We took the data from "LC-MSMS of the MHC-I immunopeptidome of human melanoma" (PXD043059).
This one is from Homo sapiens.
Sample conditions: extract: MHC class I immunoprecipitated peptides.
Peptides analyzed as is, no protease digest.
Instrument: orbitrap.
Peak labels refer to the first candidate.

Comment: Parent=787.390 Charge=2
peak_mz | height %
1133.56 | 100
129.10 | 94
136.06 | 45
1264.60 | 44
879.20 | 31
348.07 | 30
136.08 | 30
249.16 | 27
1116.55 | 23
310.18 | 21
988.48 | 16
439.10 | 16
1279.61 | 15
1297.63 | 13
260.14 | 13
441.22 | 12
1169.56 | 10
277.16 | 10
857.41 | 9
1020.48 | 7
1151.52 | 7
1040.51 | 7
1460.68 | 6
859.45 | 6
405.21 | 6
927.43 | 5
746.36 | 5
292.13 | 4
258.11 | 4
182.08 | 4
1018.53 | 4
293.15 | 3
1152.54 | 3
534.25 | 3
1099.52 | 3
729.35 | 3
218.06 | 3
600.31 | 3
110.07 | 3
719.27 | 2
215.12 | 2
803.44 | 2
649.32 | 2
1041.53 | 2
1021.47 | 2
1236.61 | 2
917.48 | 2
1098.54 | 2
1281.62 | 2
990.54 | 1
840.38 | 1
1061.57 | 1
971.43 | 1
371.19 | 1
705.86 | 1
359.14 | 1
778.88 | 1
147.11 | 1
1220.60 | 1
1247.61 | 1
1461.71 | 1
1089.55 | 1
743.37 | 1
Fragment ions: y(1) 182.08, y(2) 310.18, y(3) 441.22, y(7) 927.43, y(8) 1040.51, y(9) 1169.56, y(10) 1297.63, y(10) 2+ 649.32, y(11) 1460.68, b(2) 277.16, b(3) 405.21, b(4) 534.25, b(6) 803.44, b(7) 917.48, b(8) 1018.53, b(9) 1133.56, b(10) 1264.60, y(2)-NH3 293.15, y(9)-NH3 1152.54, y(10)-H2O 1279.61, b(9)-NH3 1116.55, a(2) 249.16, a(8) 990.54, a(10) 1236.61, precursor-NH3 2+ 778.88, internal-QE 258.11, internal-MK 260.14, internal-YQ 292.13, internal-QEI 371.19, Y immonium 136.08
Peptide call: IYQEIRNTDMKY
Match confidence: very high, 99%
Monoisotopic mass: 1572.7606 Da
Intensity explained: 55%
Bond coverage: 11 of 11
Protein match: Transcription elongation factor A protein 1 (TCEA1, P23193)
Protein positions: 176-187
Organism: Homo sapiens
Order taken from the database: none